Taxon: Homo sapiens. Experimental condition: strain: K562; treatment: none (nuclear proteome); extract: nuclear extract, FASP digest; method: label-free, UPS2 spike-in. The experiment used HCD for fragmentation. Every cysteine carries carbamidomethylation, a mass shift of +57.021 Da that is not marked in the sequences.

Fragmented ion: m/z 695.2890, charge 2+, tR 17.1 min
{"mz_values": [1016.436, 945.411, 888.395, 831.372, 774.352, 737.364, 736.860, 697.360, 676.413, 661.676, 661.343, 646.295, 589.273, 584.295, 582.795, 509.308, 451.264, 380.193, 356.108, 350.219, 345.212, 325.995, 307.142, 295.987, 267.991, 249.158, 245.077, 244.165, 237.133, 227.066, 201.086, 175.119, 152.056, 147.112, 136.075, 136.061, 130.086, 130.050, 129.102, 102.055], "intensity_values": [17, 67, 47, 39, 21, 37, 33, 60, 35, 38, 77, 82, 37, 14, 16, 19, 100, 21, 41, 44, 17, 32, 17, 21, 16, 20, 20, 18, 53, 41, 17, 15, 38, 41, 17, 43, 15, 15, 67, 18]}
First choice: EDEAGGGGAGPGGACK 99%
Precursor mass error: +0.6 ppm | Matched intensity: 40% | Bond coverage: 9 of 15 | Protein match: Heterogeneous nuclear ribonucleoprotein U-like protein 2 (HNRNPUL2, Q1KMD3) | Species: Homo sapiens | Order not fixed by the main ion series: E1-D2, E3-A4, G8-A9, P11-A14
What each peak is: 147.112 [y1] | 307.142 [y2] | 589.273 [y6] | 646.295 [y7] | 774.352 [y9] | 831.372 [y10] | 888.395 [y11] | 945.411 [y12] | 245.077 [b2] | 129.102 [y1-H2O] | 130.086 [y1-NH3] | 227.066 [b2-H2O] | 356.108 [b3-H2O] | 102.055 [a1]